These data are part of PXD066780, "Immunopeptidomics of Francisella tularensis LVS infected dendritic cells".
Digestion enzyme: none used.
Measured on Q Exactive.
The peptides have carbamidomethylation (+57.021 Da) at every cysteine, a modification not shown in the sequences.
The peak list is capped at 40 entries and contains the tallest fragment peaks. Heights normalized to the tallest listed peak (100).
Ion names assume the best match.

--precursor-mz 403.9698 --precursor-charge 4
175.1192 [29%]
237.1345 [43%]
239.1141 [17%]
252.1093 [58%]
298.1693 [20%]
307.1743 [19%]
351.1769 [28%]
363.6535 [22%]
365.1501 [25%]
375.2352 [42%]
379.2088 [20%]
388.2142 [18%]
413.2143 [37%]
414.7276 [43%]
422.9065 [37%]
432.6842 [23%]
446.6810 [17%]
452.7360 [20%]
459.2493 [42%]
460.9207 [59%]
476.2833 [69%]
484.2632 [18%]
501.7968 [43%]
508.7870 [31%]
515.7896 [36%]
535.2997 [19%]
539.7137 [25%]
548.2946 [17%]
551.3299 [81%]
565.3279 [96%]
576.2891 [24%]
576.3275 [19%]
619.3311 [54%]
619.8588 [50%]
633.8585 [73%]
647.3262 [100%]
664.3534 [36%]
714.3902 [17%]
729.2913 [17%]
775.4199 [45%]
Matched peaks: b5 = 484.26, b6 +Y = 647.33, b7 +K = 775.42, b7^2 = 388.21, b9^2 +AA = 459.25, b10^2 +I = 515.79, b11^2 +V = 565.33, b12^2 +H = 633.86, b12^3 = 422.91, b13^3 +N = 460.92, b7-H2O^2 = 379.21, b8-H2O^2 = 414.73, a6 = 619.33, int. VHN = 351.18
Candidates:
1. AQRAGYKAAIVHNVD (very strong)
Mods: none | Chemical formula: C70H113N23O21 | Calculated mass: 1611.8481 Da | Matched intensity: 45% | Bond coverage: 8 of 14 | Taxon: Mus musculus | Observed mass: 1611.850 Da | Order not shown by the fragments: A1-G5, V14-D15